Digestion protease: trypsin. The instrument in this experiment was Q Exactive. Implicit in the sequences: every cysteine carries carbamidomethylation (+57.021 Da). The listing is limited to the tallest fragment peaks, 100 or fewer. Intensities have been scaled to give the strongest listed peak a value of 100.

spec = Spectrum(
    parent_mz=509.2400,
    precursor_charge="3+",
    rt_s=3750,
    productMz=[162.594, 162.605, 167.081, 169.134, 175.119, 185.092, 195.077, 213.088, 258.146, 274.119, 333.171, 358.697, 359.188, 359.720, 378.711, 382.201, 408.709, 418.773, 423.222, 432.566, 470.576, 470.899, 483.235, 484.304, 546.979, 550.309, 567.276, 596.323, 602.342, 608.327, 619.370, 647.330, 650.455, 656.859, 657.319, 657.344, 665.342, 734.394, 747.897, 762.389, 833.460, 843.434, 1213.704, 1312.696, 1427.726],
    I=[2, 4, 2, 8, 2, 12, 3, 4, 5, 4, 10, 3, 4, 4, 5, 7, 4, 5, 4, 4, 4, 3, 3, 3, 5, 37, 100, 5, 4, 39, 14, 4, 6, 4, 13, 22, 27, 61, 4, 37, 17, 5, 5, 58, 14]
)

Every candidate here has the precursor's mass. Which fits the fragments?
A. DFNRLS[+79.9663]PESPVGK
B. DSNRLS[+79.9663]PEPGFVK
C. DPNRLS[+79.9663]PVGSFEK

C, peptide DPNRLS[+79.9663]PVGSFEK. Ion matches (b and y): 0 for A, 0 for B and 7 for C.

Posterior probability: 0.99
Explained peaks: 185.092 = a2, 195.077 = b2-H2O, 213.088 = b2, 258.146 = y2-H2O, 333.171 = b6-H3PO4++, 382.201 = y7++, 423.222 = y3, 470.899 = y12+++, 483.235 = b4, 567.276 = y5, 596.323 = b5, 608.327 = y11-H3PO4++, 656.859 = y12-H3PO4++, 657.319 = y11++, 665.342 = b6-H3PO4, 762.389 = b7-H3PO4, 1312.696 = y12-H3PO4